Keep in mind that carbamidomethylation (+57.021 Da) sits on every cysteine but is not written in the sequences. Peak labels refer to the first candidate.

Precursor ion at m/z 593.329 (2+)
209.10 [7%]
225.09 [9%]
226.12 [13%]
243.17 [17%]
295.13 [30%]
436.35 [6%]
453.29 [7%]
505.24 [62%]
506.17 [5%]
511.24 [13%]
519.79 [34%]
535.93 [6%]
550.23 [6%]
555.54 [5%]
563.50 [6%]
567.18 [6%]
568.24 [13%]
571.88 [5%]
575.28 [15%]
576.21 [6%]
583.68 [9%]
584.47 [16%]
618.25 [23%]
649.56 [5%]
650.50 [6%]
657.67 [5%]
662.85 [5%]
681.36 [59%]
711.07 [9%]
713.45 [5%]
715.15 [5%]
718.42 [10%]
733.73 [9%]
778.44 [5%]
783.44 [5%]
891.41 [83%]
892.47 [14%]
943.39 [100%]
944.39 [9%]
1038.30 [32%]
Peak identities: 295.13 = y2 +FE | 505.24 = y4 +PI | 618.25 = y5 +L | 943.39 = y8 +PLD | 243.17 = b2 +NK | 453.29 = b4 +PL | 568.24 = b5 +D | 681.36 = b6 +L | 778.44 = b7 +P | 891.41 = b8 +I | 1038.30 = b9 +F | 519.79 = b9^2 | 225.09 = b2-H2O | 226.12 = b2-NH3 | 436.35 = b4-NH3 | 550.23 = b5-H2O | 584.47 = precursor-H2O^2 | 506.17 = y4 13C | 892.47 = b8 13C | 944.39 = y8 13C
Peptide call: NKPLDLPIFE (99%)
Molecular formula: C56H88N12O16; Calculated monoisotopic mass: 1184.6441 Da; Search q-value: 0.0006; From protein: glutaminase (Os02g0130100, A3A2S3); Protein positions: 246-255; Precursor neutral mass: 1184.643 Da; Residues whose order the peaks leave open: N1-K2, P3-L4

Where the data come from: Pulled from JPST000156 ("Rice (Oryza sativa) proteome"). Organism of origin: Oryza sativa. Digestion enzyme: trypsin. Measured on LTQ Orbitrap. Fragment masses are of low resolution, good to about 0.5 m/z.